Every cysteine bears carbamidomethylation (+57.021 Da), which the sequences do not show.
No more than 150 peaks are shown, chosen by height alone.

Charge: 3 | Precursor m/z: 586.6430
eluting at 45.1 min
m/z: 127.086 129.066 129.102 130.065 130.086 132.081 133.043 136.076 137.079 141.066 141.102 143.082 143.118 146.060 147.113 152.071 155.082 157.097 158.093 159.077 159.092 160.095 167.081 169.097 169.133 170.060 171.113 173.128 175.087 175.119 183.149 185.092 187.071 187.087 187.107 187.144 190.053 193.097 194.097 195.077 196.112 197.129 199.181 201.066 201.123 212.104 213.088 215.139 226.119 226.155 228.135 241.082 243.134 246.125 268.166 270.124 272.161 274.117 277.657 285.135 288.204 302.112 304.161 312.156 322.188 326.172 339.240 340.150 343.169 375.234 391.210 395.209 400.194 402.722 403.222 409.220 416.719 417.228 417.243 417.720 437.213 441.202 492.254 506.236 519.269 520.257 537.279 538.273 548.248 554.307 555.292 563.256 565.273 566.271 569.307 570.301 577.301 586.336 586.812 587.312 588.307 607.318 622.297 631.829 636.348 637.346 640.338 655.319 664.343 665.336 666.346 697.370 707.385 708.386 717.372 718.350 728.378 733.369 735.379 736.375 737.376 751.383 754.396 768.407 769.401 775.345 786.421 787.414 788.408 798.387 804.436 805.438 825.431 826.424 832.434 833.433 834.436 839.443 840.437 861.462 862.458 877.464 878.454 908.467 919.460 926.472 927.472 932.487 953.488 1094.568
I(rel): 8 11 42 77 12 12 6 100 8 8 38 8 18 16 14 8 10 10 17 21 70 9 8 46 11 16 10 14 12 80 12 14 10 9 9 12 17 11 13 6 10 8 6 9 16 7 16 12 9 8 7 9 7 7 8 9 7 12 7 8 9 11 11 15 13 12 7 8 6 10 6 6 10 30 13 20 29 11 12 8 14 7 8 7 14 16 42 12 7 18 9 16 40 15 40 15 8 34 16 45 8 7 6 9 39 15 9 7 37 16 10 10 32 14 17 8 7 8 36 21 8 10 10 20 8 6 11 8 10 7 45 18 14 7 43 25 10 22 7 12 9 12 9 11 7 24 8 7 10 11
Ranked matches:
  KPIDWGAASPAVQS(fo)FR - 0.20
  KPIDWGAAS(fo)PAVQSFR - 0.20
These differ only in where the modification sits.
Observed mass: 1756.907 Da
Interpreted peaks, assuming the first: [(175.119, "y1"), (159.092, "Imm-W"), (832.434, "y7"), (565.273, "y4"), (664.343, "y5"), (735.379, "y6"), (416.719, "y7++"), (833.433, "y7 iso1"), (926.472, "b9"), (839.443, "b8"), (768.407, "b7"), (717.372, "y6-H2O"), (158.093, "y1-NH3"), (437.213, "y3"), (322.188, "y2"), (326.172, "int PID"), (908.467, "b9-H2O"), (1094.568, "b11"), (751.383, "b7-NH3"), (834.436, "y7 iso2"), (697.370, "b6"), (640.338, "b5"), (160.095, "Imm-W iso1"), (226.155, "b2"), (927.472, "b9 iso1"), (268.166, "int PAV"), (588.307, "b12-H2O++"), (718.350, "y6-NH3"), (548.248, "y4-NH3"), (339.240, "b3"), (919.460, "y8")]

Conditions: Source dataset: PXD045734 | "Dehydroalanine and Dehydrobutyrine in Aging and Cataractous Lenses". This one is from Homo sapiens. Conditions of this sample: material: lens fiber cells; extract: urea-insoluble fraction; lens region: inner nucleus. Proteins were digested with trypsin. Spectra were recorded on Q Exactive using HCD fragmentation.